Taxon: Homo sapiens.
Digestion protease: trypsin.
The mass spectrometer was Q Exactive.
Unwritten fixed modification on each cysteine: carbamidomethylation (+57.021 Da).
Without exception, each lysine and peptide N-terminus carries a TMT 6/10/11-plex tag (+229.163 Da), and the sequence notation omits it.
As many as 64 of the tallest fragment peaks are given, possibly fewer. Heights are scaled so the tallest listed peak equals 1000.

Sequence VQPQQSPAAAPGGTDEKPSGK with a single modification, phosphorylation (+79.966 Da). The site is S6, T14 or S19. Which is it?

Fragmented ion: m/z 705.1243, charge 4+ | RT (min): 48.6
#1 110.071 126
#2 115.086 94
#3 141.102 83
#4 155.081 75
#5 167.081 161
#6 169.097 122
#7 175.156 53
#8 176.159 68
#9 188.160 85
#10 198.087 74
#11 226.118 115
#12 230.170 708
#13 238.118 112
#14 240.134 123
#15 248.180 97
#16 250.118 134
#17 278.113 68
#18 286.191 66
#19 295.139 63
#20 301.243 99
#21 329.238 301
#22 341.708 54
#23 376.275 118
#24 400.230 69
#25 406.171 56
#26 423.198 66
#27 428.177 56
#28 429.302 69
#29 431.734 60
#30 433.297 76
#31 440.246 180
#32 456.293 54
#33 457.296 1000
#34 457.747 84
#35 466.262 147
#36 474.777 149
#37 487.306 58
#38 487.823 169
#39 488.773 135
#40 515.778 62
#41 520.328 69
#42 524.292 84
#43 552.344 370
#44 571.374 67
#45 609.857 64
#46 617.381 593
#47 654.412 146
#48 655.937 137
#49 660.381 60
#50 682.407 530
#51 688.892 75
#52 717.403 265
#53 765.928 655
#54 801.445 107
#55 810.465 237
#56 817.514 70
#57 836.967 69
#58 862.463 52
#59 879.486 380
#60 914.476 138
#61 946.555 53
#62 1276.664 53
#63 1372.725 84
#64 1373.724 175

There is a fit between y10^2+ at 717.403, y11^2+ at 765.928 and y12^2+ at 801.445 and S6, and none between y10^2+ at 717.403, y11^2+ at 765.928 and y12^2+ at 801.445 and T14. There is a fit between y6^2+ at 552.344, y4 at 617.381 and y11^2+ at 765.928 and S6, and none between y6^2+ at 552.344, y4 at 617.381 and y11^2+ at 765.928 and S19. The answer is S6, corresponding to VQPQQS(ph)PAAAPGGTDEKPSGK.

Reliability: 99%
Peak assignments: b2 457.30 | tag ion 230.17 | y11^2+ 765.93 | y4 617.38 | b4 682.41 | b6-98 879.49 | y6^2+ 552.34 | b1 329.24 | y10^2+ 717.40 | b5 810.47 | y5^2+ 487.82 | a4 654.41 | int PAA 240.13 | int PA 169.10 | y1 376.28 | int QP 226.12 | y12^2+ 801.45 | a1 301.24 | int PA-28 141.10 | y2 433.30 | int PG 155.08 | y9^2+ 688.89 | a2 429.30 | y3 520.33 | y13^2+ 836.97 | y7^2+ 609.86 | y8^2+ 660.38 | int EK 487.31 | int PGGTD 428.18